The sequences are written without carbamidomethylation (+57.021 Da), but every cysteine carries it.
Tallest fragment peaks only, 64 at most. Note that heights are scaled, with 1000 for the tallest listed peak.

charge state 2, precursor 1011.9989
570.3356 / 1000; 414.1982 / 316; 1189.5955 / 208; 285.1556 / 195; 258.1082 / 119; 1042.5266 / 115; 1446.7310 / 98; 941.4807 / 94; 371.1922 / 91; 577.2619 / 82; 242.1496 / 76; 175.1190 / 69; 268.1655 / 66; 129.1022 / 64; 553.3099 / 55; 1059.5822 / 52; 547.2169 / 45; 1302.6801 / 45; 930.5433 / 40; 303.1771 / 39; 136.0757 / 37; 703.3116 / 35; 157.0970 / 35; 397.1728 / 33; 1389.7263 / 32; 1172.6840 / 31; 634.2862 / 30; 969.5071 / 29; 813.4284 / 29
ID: [+43.0058]-LQEYGSIFTGAQDPGLQR
Est. probability: 0.99
Mods: carbamylation on the N-terminus; Mass error: +1.3 ppm; Intensity explained: 89%; Cleavages seen: 13 of 17; Measured neutral mass: 2021.983 Da
Peak assignments:
129.1022 → a1
136.0757 → imm Y
157.0970 → b1
175.1190 → y1
242.1496 → internal LQ
258.1082 → internal QE
268.1655 → internal PGL
285.1556 → b2
303.1771 → y2
397.1728 → b3-NH3
414.1982 → b3
553.3099 → y5-NH3
570.3356 → y5
577.2619 → b4
634.2862 → b5
813.4284 → y7
941.4807 → y9
1042.5266 → y10
1189.5955 → y11
1302.6801 → y12
1446.7310 → y14

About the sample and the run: Species: Homo sapiens. Proteins were cut into peptides with trypsin. Fragment ions were generated by HCD.